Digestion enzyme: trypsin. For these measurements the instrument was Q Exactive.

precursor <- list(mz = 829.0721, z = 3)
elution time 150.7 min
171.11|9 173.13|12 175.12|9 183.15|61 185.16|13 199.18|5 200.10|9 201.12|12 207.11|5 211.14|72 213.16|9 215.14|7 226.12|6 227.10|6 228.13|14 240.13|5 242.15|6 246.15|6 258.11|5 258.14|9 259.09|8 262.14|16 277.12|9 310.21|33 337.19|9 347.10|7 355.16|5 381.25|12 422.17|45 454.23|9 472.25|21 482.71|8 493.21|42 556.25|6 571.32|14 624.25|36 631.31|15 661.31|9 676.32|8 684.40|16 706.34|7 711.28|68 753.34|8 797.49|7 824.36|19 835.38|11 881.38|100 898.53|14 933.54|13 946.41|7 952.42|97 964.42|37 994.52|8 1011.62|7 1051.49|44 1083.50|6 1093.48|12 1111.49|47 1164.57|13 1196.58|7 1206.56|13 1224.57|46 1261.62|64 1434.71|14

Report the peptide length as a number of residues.
It has 22 residues.

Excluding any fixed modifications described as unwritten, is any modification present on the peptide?
Yes. Modification entry: carbamidomethylation on C20.

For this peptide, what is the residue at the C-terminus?
It is lysine (K).

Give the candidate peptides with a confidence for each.
DDKLSFEEFLPLVAGLSMAC(+57.02)DK [confident]

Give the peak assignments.
171.11: VA internal, 173.13: LS-CO internal, 183.15: LP-CO internal, 185.16: LV-CO internal, 201.12: LS internal, 211.14: LP internal, 213.16: LV internal, 228.13: VAG internal, 240.13: GLS-H2O internal, 242.15: AGL internal, 258.14: GLS internal, 259.09: EE internal, 262.14: y2, 277.12: FE internal, 310.21: PLV internal, 347.10: AC(+57.02)D internal, 381.25: PLVA internal, 422.17: y3, 454.23: b4-H2O, 482.71: b8^2, 493.21: y4, 556.25: b9^2, 624.25: y5, 631.31: y12^2, 661.31: b11^2, 706.34: b6, 711.28: y6, 824.36: y7, 835.38: b7, 881.38: y8, 946.41: b8-H2O, 952.42: y9, 964.42: b8, 1051.49: y10, 1083.50: a9, 1093.48: b9-H2O, 1111.49: b9, 1164.57: y11, 1196.58: a10, 1206.56: b10-H2O, 1224.57: b10, 1261.62: y12, 1434.71: b12

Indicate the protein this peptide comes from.
Protein S100-A1-like (LOC115566668, A0A671W834), residues 137 to 158; it is shared, with other genes numbering 1.

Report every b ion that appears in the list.
b6, b7, b8, b9, b10, b11 and b12.